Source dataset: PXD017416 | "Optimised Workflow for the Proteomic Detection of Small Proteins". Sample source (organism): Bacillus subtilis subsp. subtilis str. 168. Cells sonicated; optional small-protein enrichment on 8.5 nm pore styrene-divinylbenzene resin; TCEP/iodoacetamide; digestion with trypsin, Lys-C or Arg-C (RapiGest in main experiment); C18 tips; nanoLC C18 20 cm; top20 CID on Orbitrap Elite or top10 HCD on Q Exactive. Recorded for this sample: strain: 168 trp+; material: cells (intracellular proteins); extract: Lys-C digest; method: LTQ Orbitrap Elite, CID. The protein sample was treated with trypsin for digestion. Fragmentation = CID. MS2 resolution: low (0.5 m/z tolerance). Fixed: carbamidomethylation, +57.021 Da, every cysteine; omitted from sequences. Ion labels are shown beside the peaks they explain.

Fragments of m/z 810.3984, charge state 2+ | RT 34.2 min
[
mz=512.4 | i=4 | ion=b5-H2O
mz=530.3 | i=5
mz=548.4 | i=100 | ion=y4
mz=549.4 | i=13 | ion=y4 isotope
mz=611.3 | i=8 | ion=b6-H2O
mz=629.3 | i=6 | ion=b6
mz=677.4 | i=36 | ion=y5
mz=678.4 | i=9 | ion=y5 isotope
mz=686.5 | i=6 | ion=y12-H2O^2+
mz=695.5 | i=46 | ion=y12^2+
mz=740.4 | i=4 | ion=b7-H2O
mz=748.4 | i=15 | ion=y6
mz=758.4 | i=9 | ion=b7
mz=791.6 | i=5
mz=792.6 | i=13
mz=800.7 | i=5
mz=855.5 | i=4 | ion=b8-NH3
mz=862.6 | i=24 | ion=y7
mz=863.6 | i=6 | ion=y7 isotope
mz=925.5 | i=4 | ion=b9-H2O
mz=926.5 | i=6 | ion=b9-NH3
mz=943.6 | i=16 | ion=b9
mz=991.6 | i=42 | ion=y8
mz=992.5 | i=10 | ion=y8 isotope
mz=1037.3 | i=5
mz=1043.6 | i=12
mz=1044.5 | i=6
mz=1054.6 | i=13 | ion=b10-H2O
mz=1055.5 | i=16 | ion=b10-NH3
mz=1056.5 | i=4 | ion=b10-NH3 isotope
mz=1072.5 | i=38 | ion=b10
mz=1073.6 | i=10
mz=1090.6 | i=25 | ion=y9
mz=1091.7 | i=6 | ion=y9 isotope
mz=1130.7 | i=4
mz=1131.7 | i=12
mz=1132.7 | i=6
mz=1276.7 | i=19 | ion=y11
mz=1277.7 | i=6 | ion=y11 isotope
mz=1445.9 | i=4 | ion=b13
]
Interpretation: TEIGEVENAEPYIR
Confidence: secure, 99%
Molecular formula: C70H110N18O26 | Theoretical neutral mass: 1618.7839 Da | Explained intensity: 86% | From protein: Citrate synthase 2 (citZ, P39120) | Neutral mass: 1618.782 Da | Residues whose order the peaks leave open: T1-E2, G4-E5, P11-I13